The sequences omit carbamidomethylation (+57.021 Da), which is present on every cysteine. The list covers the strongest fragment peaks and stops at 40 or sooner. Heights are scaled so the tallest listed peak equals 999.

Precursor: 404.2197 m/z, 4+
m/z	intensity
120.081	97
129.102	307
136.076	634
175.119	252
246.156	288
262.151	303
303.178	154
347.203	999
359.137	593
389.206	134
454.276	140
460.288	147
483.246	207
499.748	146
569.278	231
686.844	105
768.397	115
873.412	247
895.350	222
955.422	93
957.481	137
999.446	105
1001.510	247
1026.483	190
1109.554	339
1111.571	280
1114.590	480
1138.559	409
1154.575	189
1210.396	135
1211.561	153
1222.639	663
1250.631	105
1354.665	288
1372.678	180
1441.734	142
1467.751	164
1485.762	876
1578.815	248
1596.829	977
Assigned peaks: 175.12 y1, 246.16 y2, 347.20 y3, 460.29 y4, 873.41 y7, 1001.51 y8, 1114.59 y9, 1372.68 y11, 686.84 y11^2, 1485.76 y12, 1154.58 b9, 1354.67 y11-H2O, 1467.75 y12-H2O, 483.25 b4-NH3, 569.28 b9-NH3^2, 1250.63 b10-NH3, 120.08 immonium F
Candidate sequences: {"KIEEIKDFLLTAR, carrying a calcium ion in place of two protons (+37.947 Da) at an undetermined site": "90%"}
Source protein: Large ribosomal subunit protein eL38 (RPL38, P63173)
Residues: 4-16
Taxon: Homo sapiens

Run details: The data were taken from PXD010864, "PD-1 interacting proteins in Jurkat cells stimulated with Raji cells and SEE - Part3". In terms of species, the sample is from Homo sapiens. Sample details: strain: Jurkat T cells with Raji B cells; material: cell lysate; extract: Strep-Tactin affinity purification of PD-1 complexes. Protease: trypsin. Acquisition instrument: Orbitrap Fusion Lumos. Fragment peaks have been charge-reduced to 1+ wherever their charge could be determined.